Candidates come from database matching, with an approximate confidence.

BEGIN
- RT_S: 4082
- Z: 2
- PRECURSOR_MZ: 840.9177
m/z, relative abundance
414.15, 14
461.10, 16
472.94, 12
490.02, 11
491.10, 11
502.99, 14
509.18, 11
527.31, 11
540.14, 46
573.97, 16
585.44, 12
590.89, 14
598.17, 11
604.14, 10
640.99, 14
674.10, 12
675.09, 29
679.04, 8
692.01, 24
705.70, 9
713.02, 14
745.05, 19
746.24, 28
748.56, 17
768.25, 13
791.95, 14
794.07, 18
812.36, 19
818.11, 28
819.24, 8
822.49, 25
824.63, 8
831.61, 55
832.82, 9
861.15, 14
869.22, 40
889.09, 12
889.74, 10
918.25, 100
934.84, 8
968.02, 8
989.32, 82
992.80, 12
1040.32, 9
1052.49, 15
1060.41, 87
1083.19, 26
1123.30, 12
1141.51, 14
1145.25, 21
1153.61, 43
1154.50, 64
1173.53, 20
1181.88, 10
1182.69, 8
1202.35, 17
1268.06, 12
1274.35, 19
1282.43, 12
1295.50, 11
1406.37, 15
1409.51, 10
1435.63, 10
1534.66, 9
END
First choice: LAASAIADVC[Nethylmaleimide]TPGNPR
Match confidence: confident, 99%
Next best: none found
Modified residues: N-ethylmaleimide on C10
Formula: C71H117N21O24S
Bond coverage: 8 of 15
Stretches of unproven order: L1-A5, D8-V9, P12-G13, P15-R16
Assigned peaks:
mz,ion
414.15,b5+
509.18,b6-H2O+
527.31,b6+
540.14,y5+
598.17,b7+
640.99,y6+
812.36,b9+
831.61,p-H2O++
869.22,y7+
1040.32,b10+
1083.19,y9+
1123.30,b11-H2O+
1141.51,b11+
1154.50,y10+
1295.50,b13+
1409.51,b14+

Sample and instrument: The proteins had been digested by trypsin. Peptides were fragmented with CID and the spectra were recorded on Orbitrap Fusion Lumos. The fragment scans are low resolution (about ±0.5 m/z).